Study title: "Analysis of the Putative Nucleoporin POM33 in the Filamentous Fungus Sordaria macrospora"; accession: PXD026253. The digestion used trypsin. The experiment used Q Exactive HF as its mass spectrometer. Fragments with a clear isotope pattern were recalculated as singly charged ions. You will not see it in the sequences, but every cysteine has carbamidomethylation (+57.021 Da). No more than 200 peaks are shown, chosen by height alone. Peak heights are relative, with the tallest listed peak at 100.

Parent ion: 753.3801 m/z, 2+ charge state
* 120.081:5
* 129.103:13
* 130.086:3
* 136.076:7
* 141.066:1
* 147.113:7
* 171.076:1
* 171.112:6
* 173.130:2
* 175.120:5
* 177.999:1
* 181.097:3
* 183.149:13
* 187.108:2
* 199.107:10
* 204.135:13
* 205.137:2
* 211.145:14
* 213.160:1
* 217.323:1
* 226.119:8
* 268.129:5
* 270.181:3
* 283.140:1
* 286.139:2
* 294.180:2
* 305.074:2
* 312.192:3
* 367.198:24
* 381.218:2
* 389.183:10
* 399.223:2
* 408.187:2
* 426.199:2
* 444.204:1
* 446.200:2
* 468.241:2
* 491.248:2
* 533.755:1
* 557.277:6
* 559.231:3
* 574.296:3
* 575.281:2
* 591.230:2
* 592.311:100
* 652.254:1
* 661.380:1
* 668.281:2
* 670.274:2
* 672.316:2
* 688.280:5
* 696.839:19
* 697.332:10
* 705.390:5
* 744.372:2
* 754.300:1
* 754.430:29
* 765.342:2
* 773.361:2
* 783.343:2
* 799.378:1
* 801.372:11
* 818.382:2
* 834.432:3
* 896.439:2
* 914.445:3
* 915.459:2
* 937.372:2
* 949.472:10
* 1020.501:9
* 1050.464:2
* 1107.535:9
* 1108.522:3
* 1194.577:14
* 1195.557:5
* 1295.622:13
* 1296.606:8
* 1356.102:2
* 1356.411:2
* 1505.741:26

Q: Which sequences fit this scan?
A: LPTSSADEIPQYGK
Confidence: 0.99

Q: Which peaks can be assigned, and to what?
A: 592.311 is y5 | 367.198 is y3 | 696.839 is y13^2 | 1194.577 is y11 | 211.145 is b2 | 1295.622 is y12 | 183.149 is a2 | 129.103 is y1-H2O | 204.135 is y2 | 801.372 is b8 | 389.183 is int(PQY) | 949.472 is y8 | 199.107 is int(PT) | 1107.535 is y10 | 1020.501 is y9 | 226.119 is int(PQ) | 136.076 is Imm-Y | 147.113 is y1 | 171.112 is int(PT-CO) | 705.390 is y6 | 268.129 is int(PTS-H2O) | 914.445 is b9 | 312.192 is b3 | 130.086 is y1-NH3 | 181.097 is int(PT-H2O) | 834.432 is y7 | 672.316 is b7 | 294.180 is b3-H2O | 468.241 is b5-H2O | 744.372 is precursor-H2O^2 | 286.139 is int(PTS) | 187.108 is y2-NH3 | 205.137 is y2 iso1 | 783.343 is b8-H2O | 399.223 is b4 | 896.439 is b9-H2O | 381.218 is b4-H2O | 575.281 is y5-NH3

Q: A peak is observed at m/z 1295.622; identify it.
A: m/z 1295.622: y12, the last 12 residues (TSSADEIPQYGK), charge 1+.

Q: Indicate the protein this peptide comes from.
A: TLC domain-containing protein (SMACR_00102, A0A8S8ZNH3), residues 129 to 142.